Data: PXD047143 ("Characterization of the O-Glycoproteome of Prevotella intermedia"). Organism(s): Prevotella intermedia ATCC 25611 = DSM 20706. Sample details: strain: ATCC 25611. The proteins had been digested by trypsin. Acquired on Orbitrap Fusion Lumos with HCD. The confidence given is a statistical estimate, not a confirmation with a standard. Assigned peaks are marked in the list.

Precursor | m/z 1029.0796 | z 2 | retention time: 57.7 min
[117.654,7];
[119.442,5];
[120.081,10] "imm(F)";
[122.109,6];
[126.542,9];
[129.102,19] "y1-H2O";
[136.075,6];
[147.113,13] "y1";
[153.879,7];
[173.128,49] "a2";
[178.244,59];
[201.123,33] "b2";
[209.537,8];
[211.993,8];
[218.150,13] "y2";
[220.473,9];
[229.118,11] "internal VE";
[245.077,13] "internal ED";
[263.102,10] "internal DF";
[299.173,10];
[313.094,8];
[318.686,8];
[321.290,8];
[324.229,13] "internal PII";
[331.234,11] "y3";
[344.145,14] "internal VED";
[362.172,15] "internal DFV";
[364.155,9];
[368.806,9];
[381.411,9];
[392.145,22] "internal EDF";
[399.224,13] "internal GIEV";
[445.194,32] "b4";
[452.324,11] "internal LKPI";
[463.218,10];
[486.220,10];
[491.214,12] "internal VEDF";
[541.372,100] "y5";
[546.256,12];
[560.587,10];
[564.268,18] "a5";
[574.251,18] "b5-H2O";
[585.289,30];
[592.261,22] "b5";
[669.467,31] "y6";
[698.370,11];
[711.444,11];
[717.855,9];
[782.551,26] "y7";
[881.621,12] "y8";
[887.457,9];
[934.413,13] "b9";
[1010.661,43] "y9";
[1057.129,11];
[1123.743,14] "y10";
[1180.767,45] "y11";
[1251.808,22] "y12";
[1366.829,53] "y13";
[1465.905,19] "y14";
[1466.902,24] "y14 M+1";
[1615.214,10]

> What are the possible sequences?
TVEDFVDAGIEVLKPIIAK (very high, 99%)

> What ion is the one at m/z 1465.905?
m/z 1465.905: y14, the last 14 residues (VDAGIEVLKPIIAK), charge 1+.

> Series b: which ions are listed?
b2, b4, b5 and b9.

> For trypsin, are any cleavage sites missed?
Zero missed sites.